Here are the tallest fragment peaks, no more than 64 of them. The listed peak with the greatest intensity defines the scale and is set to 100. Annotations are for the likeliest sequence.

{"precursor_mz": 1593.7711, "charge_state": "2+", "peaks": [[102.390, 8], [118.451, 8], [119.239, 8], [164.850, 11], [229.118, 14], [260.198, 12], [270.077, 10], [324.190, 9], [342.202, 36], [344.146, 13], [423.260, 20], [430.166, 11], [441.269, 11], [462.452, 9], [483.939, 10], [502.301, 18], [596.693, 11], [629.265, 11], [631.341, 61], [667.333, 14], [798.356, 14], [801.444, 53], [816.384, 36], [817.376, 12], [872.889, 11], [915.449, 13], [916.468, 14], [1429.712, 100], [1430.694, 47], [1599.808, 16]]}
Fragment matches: y2 = 260.20, y4 = 502.30, y5 = 631.34, y7 = 801.44, y8 = 916.47, y13 = 1429.71, y15 = 1599.81, b2 = 229.12, b3 = 342.20, b4 = 441.27, b7 = 816.38, b8 = 915.45, b3-H2O = 324.19, b4-H2O = 423.26, b6-H2O = 667.33, internal-VED = 344.15
Best hit: EVLVEDMVSQEEAQGLPSSELDAVENQLK [good, 90%]
Modified residues: none
Chemical formula: C134H220N34O53S
Monoisotopic mass: 3185.5286 Da
Matched intensity: 71%
Backbone bonds with an ion: 12 of 28
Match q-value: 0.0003
Neutral mass: 3185.528 Da
Residues whose order the peaks leave open: E1-V2, E5-M7, S9-Q14, G15-L16, P17-L21, A23-V24, N26-Q27, L28-K29

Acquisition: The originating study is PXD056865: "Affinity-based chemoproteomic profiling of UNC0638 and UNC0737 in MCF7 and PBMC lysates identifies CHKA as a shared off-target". The sample derives from Homo sapiens. Recorded for this sample: strain: MCF7; material: whole cell lysate; extract: affinity pull-down on immobilised UNC0965 (biotinylated UNC0638). Proteins were digested with trypsin. The measurements were made on Q Exactive. Fragment peaks have been charge-reduced to 1+ wherever their charge could be determined.